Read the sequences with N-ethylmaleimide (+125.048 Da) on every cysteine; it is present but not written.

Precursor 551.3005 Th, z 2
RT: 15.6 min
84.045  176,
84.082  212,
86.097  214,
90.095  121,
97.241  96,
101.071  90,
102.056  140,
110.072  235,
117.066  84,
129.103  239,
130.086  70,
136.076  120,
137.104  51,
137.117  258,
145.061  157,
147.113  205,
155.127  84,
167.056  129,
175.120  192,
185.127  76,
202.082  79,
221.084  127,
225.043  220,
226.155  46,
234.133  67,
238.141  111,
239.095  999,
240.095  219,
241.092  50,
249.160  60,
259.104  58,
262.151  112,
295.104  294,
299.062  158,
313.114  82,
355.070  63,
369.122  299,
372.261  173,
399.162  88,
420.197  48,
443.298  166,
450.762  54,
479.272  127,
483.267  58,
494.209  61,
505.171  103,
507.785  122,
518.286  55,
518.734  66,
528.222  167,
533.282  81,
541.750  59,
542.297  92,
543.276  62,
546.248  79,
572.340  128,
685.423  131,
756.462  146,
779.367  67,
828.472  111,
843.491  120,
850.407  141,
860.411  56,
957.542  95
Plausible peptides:
- SGGGSALEAPKK - firm, 99%
Mods: none
Theoretical neutral mass: 1100.5826 Da
Error: +3.5 ppm
Species: Drosophila melanogaster
Observed mass: 1100.586 Da
Annotated peaks:
84.045  176 (E-H2O immonium),
84.082  212 (K-NH3 immonium),
86.097  214 (L/I immonium),
90.095  121 (?),
97.241  96 (?),
101.071  90 (?),
102.056  140 (E immonium),
110.072  235 (?),
117.066  84 (a2),
129.103  239 (y1-H2O),
130.086  70 (y1-NH3),
136.076  120 (?),
137.104  51 (?),
137.117  258 (?),
145.061  157 (b2),
147.113  205 (y1),
155.127  84 (?),
167.056  129 (?),
175.120  192 (?),
185.127  76 (?),
202.082  79 (b3),
221.084  127 (?),
225.043  220 (?),
226.155  46 (?),
234.133  67 (?),
238.141  111 (?),
239.095  999 (?),
240.095  219 (?),
241.092  50 (b4-H2O),
249.160  60 (?),
259.104  58 (b4),
262.151  112 (?),
295.104  294 (?),
299.062  158 (?),
313.114  82 (?),
355.070  63 (?),
369.122  299 (?),
372.261  173 (y3),
399.162  88 (b6-H2O),
420.197  48 (?),
443.298  166 (y4),
450.762  54 (y9++),
479.272  127 (y10++),
483.267  58 (?),
494.209  61 (?),
505.171  103 (?),
507.785  122 (y11++),
518.286  55 (?),
518.734  66 (?),
528.222  167 (?),
533.282  81 (?),
541.750  59 (?),
542.297  92 (precursor-H2O++),
543.276  62 (?),
546.248  79 (?),
572.340  128 (y5),
685.423  131 (y6),
756.462  146 (y7),
779.367  67 (?),
828.472  111 (?),
843.491  120 (y8),
850.407  141 (?),
860.411  56 (?),
957.542  95 (y10)

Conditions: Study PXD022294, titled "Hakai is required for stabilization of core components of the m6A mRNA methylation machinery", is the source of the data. The sample under study is from Drosophila melanogaster. The digest was prepared with trypsin. Instrument and fragmentation method: Q Exactive Plus, HCD.